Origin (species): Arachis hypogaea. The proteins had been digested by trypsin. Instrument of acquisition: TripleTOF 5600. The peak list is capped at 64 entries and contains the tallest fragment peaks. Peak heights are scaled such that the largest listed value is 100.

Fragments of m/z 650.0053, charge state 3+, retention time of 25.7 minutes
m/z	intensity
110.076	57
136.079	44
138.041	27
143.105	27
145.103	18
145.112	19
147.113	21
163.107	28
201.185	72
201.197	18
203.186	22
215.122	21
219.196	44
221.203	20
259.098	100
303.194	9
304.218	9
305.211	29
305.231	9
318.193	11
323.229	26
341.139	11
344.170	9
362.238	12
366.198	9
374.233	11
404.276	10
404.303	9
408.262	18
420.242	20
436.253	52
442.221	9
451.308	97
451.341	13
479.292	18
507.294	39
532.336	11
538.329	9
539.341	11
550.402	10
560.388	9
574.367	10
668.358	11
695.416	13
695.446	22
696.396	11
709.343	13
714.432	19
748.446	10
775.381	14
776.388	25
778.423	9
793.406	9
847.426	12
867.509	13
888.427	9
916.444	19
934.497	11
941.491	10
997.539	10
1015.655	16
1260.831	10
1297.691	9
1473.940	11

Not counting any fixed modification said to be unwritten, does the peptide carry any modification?
Yes, an iTRAQ 8-plex tag on the N-terminus and an iTRAQ 8-plex tag on K13.

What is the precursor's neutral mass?
A neutral mass of 1946.994 Da follows from (m/z − 1.00728) × 3.

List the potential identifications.
[iTRAQ8plex]-MAPGDASFTAPFK[iTRAQ8plex]
Conf.: near certain, 99%

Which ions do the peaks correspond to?
436.253 is b1, 507.294 is b2, 305.211 is intact tag, 776.388 is b5, 695.446 is y3, 916.444 is b7-H2O, 408.262 is a1, 479.292 is a2, 867.509 is y5, 847.426 is b6

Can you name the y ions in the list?
y3 and y5.

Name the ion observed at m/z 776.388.
The peak at m/z 776.388 comes from b5, that is, the first 5 residues (MAPGD), charge 1+.

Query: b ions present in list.
b1, b2, b5 and b6.